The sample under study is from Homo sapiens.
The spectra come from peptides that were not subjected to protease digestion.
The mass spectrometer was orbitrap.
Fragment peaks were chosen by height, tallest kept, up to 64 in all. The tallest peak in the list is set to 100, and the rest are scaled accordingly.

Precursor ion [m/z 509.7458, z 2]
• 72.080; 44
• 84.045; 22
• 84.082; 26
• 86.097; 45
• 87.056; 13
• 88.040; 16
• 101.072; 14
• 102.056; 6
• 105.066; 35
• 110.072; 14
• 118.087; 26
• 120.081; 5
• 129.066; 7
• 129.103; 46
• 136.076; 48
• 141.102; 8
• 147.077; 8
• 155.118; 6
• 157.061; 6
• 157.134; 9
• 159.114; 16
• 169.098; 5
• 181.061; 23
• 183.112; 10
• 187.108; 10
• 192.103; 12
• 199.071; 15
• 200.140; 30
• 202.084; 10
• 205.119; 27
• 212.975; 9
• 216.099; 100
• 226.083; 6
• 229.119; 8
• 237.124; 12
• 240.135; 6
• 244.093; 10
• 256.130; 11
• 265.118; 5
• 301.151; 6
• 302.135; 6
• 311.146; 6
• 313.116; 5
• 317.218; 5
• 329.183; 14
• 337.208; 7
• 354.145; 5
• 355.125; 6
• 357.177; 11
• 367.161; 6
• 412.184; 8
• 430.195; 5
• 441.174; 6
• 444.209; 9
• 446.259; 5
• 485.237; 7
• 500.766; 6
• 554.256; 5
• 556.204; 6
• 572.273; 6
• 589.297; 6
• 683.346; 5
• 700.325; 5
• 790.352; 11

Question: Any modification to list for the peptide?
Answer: No, there is none to report.

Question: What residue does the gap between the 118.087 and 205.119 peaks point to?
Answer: The residue matching the gap of 87.032 is serine (S), residue mass 87.032.

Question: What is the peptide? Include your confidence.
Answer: SQIDQQNSV (99%)

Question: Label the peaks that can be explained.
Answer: immonium V = 72.080, immonium Q-NH3 = 84.045, immonium L/I = 86.097, immonium N = 87.056, immonium D = 88.040, immonium Q = 101.072, y1+ = 118.087, y2-H2O+ = 187.108, b2-NH3+ = 199.071, y2+ = 205.119, b2+ = 216.099, y3-H2O+ = 301.151, y3-NH3+ = 302.135, b3+ = 329.183, internal-QID = 357.177, y4-NH3+ = 430.195, b4+ = 444.209, internal-QIDQ = 485.237, b5-H2O+ = 554.256, b5+ = 572.273, b6+ = 700.325

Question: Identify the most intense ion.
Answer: Identity of m/z 216.099: b2+ - the first 2 residues (SQ), charge 1+.

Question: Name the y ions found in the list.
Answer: y1 and y2.

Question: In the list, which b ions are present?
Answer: b2, b3, b4, b5 and b6.

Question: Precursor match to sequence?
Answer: The calculated m/z equals 509.7436; accordingly, the error equals +4.3 ppm.